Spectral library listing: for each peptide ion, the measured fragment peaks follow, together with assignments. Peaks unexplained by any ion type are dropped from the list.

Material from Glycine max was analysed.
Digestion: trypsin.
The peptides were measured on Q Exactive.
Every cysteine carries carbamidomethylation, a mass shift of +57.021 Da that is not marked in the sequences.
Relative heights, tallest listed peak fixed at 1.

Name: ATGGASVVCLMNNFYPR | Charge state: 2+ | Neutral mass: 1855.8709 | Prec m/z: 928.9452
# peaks
136.076[0.11] (imm. Y)
141.066[0.05] (int TG-H2O)
145.098[0.07] (a2)
159.076[0.10] (int TG)
159.113[0.06] (int SV-CO)
173.092[0.10] (b2)
175.119[0.22] (y1)
186.087[0.11] (int GGA)
187.108[0.05] (int SV)
198.087[0.06] (int TGG-H2O)
216.098[0.34] (int TGG)
255.145[0.11] (y2-NH3)
269.125[0.09] (b4-H2O)
272.172[0.70] (y2)
273.119[0.07] (int GGAS)
287.136[0.33] (b4)
340.163[0.09] (b5-H2O)
358.174[0.08] (b5)
376.161[0.08] (int NNF)
427.192[0.19] (b6-H2O)
435.236[0.25] (y3)
507.204[0.06] (int MNNF)
526.266[0.07] (b7-H2O)
582.303[0.11] (y4)
810.390[0.23] (y6)
941.425[0.40] (y7)
1054.526[0.36] (y8)
1197.523[0.24] (y9-NH3)
1214.540[1.00] (y9)
1313.617[1.00] (y10)
1412.665[0.22] (y11)
1499.700[0.35] (y12)
1500.712[0.46] (y12 M+1)
Assignment confidence: very high

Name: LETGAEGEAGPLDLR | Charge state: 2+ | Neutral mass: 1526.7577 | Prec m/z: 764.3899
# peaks
129.066[0.06] (int GA)
159.077[0.19] (int TG)
175.119[0.19] (y1)
187.072[0.05] (int EG)
201.087[0.07] (int AE)
213.087[0.06] (int ET-H2O)
215.139[0.39] (a2)
230.114[0.17] (int TGA)
231.099[0.04] (int ET)
243.134[0.32] (b2)
258.108[0.11] (int GAE)
288.203[1.00] (y2)
326.170[0.07] (b3-H2O)
359.157[0.07] (int ETGA)
383.194[0.07] (b4-H2O)
403.229[0.05] (y3)
454.231[0.04] (b5-H2O)
613.369[0.07] (y5)
670.390[0.22] (y6)
741.427[0.32] (y7)
870.468[0.07] (y8)
927.490[0.35] (y9)
1056.533[0.16] (y10)
1127.562[0.06] (y11)
1184.598[0.11] (y12)
1285.644[0.12] (y13)
Assignment confidence: very high

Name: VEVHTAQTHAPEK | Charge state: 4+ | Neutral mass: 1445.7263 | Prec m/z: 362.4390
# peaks
101.072[0.07] (imm. Q)
102.055[0.09] (imm. E)
110.072[1.00] (imm. H)
129.103[0.34] (y1-H2O)
130.087[0.19] (y1-NH3)
141.102[0.03] (int AP-CO)
145.097[0.05] (int TA-CO)
147.113[0.15] (y1)
169.098[0.04] (int AP)
173.092[0.02] (int TA)
181.108[0.02] (int HA-CO)
199.108[0.09] (int PE-CO)
201.124[0.20] (a2)
209.104[0.05] (int HA)
211.121[0.03] (int HT-CO)
221.104[0.02] (int HT-H2O)
227.103[0.11] (int PE)
229.118[0.03] (b2)
237.134[0.06] (int VH)
239.115[0.10] (int HT)
258.145[0.06] (y2-H2O)
276.156[0.04] (y2)
291.156[0.02] (y5 2+)
298.141[0.02] (int APE)
310.150[0.04] (int HTA)
348.166[0.06] (int EVH-H2O)
366.178[0.05] (int EVH)
373.209[0.16] (y3)
373.856[0.03] (y10 3+)
438.210[0.04] (int HTAQ)
581.306[0.02] (y5)
Assignment confidence: very high

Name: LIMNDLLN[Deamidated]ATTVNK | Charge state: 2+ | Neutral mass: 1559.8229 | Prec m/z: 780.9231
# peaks
129.103[0.20] (y1-H2O)
130.086[0.05] (y1-NH3)
147.113[0.06] (y1)
173.129[0.04] (int TV-CO)
183.114[0.04] (int TV-H2O)
199.181[1.00] (a2)
201.123[0.09] (int TV)
227.175[0.51] (b2)
229.118[0.06] (int DL)
230.078[0.11] (int ND)
244.130[0.10] (y2-NH3)
246.091[0.05] (int MN)
261.156[0.40] (y2)
343.161[0.12] (int NDL)
360.225[0.11] (y3)
361.119[0.23] (int MND)
461.273[0.16] (y4)
474.201[0.06] (int IMND)
562.319[0.19] (y5)
633.359[0.19] (y6)
748.381[0.33] (y7)
861.471[0.12] (y8)
1203.618[0.05] (y11)
1334.648[0.05] (y12)
Assignment confidence: very high